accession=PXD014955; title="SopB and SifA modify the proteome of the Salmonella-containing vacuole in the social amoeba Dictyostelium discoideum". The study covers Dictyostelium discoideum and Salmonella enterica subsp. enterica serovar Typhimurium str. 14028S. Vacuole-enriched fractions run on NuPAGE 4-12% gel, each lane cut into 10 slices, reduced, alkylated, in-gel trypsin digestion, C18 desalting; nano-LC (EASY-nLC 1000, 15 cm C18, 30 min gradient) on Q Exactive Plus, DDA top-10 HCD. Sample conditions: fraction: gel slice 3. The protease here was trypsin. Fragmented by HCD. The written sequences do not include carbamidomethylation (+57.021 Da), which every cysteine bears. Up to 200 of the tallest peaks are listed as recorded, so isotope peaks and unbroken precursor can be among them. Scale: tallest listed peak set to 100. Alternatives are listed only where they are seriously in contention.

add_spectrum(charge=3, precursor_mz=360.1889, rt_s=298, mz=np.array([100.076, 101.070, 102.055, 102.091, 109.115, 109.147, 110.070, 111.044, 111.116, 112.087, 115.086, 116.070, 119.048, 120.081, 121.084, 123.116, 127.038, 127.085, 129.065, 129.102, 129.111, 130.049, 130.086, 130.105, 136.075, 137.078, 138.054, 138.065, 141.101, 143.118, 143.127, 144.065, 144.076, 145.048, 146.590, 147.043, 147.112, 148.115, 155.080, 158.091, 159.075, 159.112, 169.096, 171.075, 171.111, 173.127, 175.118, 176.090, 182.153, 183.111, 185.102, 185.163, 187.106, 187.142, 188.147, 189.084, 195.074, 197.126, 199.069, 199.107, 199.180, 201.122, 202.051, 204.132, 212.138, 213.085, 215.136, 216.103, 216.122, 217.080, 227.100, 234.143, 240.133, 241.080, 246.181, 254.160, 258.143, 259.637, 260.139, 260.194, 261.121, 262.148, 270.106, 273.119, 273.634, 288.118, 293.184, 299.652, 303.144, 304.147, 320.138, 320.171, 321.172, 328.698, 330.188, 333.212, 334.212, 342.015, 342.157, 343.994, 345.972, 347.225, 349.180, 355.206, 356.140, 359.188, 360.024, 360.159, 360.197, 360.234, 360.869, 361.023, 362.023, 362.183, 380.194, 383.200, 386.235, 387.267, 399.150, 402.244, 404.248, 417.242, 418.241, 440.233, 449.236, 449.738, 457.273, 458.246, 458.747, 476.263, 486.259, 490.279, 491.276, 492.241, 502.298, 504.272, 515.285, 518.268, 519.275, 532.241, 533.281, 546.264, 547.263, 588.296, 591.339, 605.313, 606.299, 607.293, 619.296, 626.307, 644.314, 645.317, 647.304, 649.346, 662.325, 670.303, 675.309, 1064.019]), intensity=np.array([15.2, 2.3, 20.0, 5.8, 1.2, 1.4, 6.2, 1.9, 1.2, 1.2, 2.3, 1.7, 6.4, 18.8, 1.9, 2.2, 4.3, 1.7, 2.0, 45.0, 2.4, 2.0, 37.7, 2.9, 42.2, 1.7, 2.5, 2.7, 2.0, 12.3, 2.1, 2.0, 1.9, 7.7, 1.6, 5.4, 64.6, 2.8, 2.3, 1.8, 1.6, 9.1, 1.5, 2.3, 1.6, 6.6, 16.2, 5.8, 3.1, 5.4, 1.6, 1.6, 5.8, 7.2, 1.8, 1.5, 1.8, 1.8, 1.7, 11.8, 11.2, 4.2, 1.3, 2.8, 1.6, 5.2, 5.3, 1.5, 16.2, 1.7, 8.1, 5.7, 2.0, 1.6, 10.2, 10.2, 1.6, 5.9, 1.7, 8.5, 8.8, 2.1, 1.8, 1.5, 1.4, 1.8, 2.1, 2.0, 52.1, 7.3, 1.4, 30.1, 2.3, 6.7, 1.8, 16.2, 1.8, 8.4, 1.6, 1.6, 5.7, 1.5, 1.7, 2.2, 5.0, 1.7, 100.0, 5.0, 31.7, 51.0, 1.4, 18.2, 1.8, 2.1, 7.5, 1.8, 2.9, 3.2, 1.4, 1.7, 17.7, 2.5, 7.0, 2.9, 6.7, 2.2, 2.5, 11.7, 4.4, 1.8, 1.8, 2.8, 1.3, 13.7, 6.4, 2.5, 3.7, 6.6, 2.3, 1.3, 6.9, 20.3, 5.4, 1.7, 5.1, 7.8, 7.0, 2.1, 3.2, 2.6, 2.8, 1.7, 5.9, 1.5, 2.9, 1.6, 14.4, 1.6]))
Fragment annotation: y1 +K (147.112); y2 +V (246.181); y3 +S (333.212); y4 +A (404.248); y5 +E (533.281); y6 +E (662.325); y7++ +P (380.194); y8++ +R (458.246); b2 +YR (320.171); b4 +PE (546.264); b4++ (273.634); b5 +E (675.309); y1-H2O (129.102); y1-NH3 (130.086); y4-H2O (386.235); y5-H2O (515.285); y5-H2O++ (258.143); y6-H2O (644.314); y8-H2O++ (449.236); b2-NH3 (303.144); a4 (518.268); int(AS) (159.075); int(SV-CO) (159.112); int(SV-H2O) (169.096); int(SV) (187.106); int(PE-CO) (199.107); int(PE) (227.100); int(RP) (254.160); int(EAS-H2O) (270.106); int(EAS) (288.118); int(RPE) (383.200); imm(E) (102.055); imm(R-NH3) (112.087); imm(Y) (136.075); imm(Y) isotope (137.078); y1 isotope (148.115); b2-NH3 isotope (304.147); b2 isotope (321.172); y3 isotope (334.212); y8-H2O++ isotope (449.738); y8++ isotope (458.747); a4 isotope (519.275); b4 isotope (547.263); y6-H2O isotope (645.317)
Sequences that fit:
  YRPEEASVK	0.99
Modifications: none | Formula: C47H75N13O16 | Precursor error: -0.6 ppm | Cleavages seen: 8 of 8 | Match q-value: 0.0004 | Stretches of unproven order: none